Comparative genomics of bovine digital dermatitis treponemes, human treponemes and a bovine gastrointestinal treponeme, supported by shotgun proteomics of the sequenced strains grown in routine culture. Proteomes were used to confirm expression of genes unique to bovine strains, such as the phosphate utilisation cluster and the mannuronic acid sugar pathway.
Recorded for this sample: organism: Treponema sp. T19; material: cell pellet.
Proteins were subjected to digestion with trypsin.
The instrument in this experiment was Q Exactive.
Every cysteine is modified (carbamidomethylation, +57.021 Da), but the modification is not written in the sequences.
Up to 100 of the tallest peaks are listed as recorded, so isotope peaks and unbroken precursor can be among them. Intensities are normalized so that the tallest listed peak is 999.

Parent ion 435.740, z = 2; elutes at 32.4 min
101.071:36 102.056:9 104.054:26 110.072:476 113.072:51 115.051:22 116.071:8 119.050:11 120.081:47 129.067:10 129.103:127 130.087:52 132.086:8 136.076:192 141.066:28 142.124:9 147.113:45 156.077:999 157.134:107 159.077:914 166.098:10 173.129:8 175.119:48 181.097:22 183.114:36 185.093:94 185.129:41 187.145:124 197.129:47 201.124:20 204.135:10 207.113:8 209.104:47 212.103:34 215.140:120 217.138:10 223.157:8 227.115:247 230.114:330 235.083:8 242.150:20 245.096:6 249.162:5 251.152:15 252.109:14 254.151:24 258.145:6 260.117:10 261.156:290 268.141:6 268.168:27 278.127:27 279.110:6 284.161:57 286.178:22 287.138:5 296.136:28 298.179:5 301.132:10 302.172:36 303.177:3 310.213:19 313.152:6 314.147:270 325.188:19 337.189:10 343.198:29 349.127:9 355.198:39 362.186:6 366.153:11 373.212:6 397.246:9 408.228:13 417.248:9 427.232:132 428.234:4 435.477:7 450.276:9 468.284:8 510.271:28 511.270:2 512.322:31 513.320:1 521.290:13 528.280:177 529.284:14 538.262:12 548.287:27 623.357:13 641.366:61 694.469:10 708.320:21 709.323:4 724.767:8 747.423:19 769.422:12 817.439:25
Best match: TGALTLSAH
Estimated probability: 0.99
Other candidates: n/a
Molecular formula: C37H63N11O13 | Monoisotopic mass: 869.4607 Da | Intensity explained: 74% | Protein: ABC transporter substrate-binding protein PnrA-like domain-containing protein (HMPREF9195_01007, A0AA87NMG1) | Order not shown by the fragments: none
Labelled peaks: 101.071: internal-GA-CO | 110.072: imm(H) | 129.067: internal-GA | 141.066: b2-H2O | 156.077: y1 | 157.134: internal-AL-CO | 159.077: b2 | 173.129: internal-LS-CO | 183.114: internal-LS-H2O | 185.129: internal-AL | 187.145: internal-LT-CO | 197.129: internal-LT-H2O | 201.124: internal-LS | 209.104: y2-H2O | 212.103: b3-H2O | 215.140: internal-LT | 227.115: y2 | 230.114: b3 | 242.150: internal-GAL | 268.168: internal-ALT-H2O | 284.161: internal-TLS-H2O | 286.178: internal-ALT | 296.136: y3-H2O | 302.172: internal-TLS | 303.177: internal-TLS 13C | 314.147: y3 | 325.188: b4-H2O | 343.198: b4 | 373.212: internal-TLSA | 427.232: y4 | 428.234: y4 13C | 510.271: y5-H2O | 511.270: y5-H2O 13C | 528.280: y5 | 529.284: y5 13C | 623.357: y6-H2O | 641.366: y6 | 769.422: y8